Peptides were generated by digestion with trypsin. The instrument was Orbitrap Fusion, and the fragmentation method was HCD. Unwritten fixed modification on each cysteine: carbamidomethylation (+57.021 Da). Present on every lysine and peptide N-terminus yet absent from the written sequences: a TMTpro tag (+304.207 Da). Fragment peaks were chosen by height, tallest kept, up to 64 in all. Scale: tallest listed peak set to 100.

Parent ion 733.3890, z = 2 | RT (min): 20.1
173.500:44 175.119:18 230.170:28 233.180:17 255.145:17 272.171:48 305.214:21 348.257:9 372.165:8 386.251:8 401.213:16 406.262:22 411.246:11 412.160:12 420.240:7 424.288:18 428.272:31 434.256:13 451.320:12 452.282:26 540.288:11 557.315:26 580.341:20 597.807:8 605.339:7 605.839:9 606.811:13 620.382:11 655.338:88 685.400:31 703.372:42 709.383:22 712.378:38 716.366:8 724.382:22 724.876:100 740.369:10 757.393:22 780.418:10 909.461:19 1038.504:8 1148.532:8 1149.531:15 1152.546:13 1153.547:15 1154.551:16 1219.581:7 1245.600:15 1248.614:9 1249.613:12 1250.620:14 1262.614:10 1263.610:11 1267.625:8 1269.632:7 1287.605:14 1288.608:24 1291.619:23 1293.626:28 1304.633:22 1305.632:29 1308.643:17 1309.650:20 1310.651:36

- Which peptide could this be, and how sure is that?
  FQEAEERPR (99%)

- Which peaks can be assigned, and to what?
  175.119: y1
272.171: y2
428.272: y3
557.315: y4
757.393: y6
452.282: b1
580.341: b2
709.383: b3
780.418: b4
909.461: b5
1038.504: b6
597.807: b7^2
255.145: y2-NH3
411.246: y3-NH3
540.288: y4-NH3
740.369: y6-NH3
424.288: a1
724.382: precursor-H2O^2
724.876: precursor-NH3^2
305.214: tag ion